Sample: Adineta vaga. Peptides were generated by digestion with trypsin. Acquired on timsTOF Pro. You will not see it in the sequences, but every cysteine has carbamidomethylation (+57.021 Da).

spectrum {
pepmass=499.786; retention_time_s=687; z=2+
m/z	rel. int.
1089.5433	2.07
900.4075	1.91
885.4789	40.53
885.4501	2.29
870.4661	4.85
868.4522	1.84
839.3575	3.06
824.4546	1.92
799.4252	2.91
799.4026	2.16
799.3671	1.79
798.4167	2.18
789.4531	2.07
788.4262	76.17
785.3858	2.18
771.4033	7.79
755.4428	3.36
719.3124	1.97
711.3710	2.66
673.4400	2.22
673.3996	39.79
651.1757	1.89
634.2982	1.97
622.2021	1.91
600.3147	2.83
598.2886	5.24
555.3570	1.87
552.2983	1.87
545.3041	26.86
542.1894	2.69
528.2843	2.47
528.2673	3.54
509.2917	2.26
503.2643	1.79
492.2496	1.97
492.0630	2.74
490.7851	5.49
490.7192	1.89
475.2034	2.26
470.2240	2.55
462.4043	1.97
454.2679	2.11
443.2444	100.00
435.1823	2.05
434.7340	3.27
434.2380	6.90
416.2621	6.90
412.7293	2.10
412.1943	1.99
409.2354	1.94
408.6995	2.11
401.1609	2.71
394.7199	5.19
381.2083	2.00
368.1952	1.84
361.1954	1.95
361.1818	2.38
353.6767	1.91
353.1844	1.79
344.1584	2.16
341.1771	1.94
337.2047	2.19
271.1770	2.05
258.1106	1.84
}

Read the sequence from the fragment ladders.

Converting the precursor at m/z 499.786 (2+) to neutral mass gives 997.557 Da.

Starting from water plus a proton (19.018), the y series reads from the C-terminus:
y ion 416.2621: +397.2443 = a stretch of undetermined residues
y ion 545.3041: +129.0420 = E
y ion 673.3996: +128.0955 = K
y ion 788.4262: +115.0266 = D
y ion 885.4789: +97.0527 = P
Final y -> MH+: 113.09 = L/I

b ladder as read from the N-terminus, with a proton (1.007) as the base:
b ion 454.2679: +453.2606 = a stretch of undetermined residues
b ion 711.3710: +257.1031 = possibly A + W, or C(+57.02) + P, or E + Q
b ion 824.4546: +113.0836 = L/I
Between the last b ion and the whole peptide (MH+ - H2O): 156.10 = R

Between the cleavages of b 711.3710 and y 416.2621, by the precursor mass: 128.06 = Q

The matched peptide reads LPDKEQIR and has a calculated mass of 997.556 Da. The ladders do not distinguish L from I.

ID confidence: confident
Peak assignments:
ion	m/z
y3+	416.2621
y4+	545.3041
y5+	673.3996
y5++	337.2047
y6+	788.4262
y6++	394.7199
y7+	885.4789
y7++	443.2444
b4+	454.2679
b6+	711.3710
b7+	824.4546
b7++	412.7293
y2-NH3+	271.1770
y4-NH3+	528.2843
y6-NH3+	771.4033
y7-NH3+	868.4522
y7-H2O++	434.2380
y7-NH3++	434.7340
precursor-H2O++	490.7851
int(EQ)	258.1106
int(PDKE)	470.2240
int(PDKEQ)	598.2886